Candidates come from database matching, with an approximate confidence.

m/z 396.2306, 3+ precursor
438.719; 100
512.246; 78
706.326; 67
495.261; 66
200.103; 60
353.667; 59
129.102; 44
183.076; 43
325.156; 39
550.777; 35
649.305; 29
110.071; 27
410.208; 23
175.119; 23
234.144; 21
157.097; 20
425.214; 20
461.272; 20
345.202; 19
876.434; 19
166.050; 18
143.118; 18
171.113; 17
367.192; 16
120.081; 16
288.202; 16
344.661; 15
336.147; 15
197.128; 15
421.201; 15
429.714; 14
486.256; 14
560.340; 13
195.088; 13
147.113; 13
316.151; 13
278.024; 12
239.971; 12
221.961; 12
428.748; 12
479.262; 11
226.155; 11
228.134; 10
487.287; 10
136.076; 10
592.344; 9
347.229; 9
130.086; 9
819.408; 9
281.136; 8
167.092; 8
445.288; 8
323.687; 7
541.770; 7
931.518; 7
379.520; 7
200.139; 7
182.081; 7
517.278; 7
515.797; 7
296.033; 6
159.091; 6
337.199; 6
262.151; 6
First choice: VGVEK(+114.04)VNLSK 90%
Chemical formula: C51H91N15O17; Calculated monoisotopic mass: 1185.6717 Da; Precursor error: -1.5 ppm; Share of listed intensity explained: 13%; Backbone bonds with an ion: 7 of 9; Source protein: Uncharacterized protein (A0A0F7SE86); Taxon: Phaffia rhodozyma; Precursor neutral mass: 1185.670 Da; Stretches of unproven order: V1-G2, E4-K5
Annotated peaks: a2 129.102; y1-NH3 130.086; y1 147.113; b2 157.097; y2 234.144; y3 347.229; y4 461.272; y8^2 515.797; y5 560.340; y7 931.518

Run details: Sample source (organism): Phaffia rhodozyma. Sample conditions: strain: CBS 6938; material: cells; time: 12 h culture; extract: K-ε-GG ubiquitin remnant peptide enrichment. Proteins were subjected to digestion with trypsin. Instrument = Q Exactive HF-X; fragmentation = HCD.